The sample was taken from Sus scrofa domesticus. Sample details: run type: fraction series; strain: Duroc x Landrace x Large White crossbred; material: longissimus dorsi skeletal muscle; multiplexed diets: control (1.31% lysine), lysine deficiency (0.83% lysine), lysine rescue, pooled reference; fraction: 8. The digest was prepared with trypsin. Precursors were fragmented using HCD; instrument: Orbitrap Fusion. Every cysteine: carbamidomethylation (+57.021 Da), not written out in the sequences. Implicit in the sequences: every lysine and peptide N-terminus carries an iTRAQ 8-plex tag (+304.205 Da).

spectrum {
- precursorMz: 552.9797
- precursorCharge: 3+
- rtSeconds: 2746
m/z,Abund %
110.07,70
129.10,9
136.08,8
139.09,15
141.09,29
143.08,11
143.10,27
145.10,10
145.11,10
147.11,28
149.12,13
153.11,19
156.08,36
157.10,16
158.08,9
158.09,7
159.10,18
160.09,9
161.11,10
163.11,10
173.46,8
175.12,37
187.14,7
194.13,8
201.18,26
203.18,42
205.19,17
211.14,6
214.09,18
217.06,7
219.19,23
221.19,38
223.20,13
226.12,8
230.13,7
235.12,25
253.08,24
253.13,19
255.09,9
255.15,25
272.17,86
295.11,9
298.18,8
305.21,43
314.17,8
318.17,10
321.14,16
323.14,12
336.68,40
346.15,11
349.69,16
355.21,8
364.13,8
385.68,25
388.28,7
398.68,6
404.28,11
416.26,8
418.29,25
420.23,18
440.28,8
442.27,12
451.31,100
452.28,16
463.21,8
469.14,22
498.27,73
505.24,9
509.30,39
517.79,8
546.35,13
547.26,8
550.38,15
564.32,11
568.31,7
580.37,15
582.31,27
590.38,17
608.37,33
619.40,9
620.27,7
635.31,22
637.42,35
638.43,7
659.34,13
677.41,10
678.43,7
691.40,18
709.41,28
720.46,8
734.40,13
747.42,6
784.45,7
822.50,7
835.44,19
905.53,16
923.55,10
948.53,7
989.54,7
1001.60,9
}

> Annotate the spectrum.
[(175.12, "y1 +R"), (272.17, "y2 +P"), (498.27, "y4 +PE"), (318.17, "y5^2+ +H"), (734.40, "y6 +V"), (835.44, "y7 +T"), (948.53, "y8 +I"), (452.28, "b1 +F"), (509.30, "b2 +G"), (608.37, "b3 +V"), (709.41, "b4 +T"), (822.50, "b5 +I"), (923.55, "b6 +T"), (158.09, "y1-17"), (255.15, "y2-17"), (691.40, "b4-18"), (905.53, "b6-18"), (580.37, "a3"), (110.07, "H immonium")]

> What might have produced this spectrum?
FGVTITVHPEPR - 99%

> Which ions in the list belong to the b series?
b1, b2, b3, b4, b5 and b6.

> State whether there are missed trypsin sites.
None present.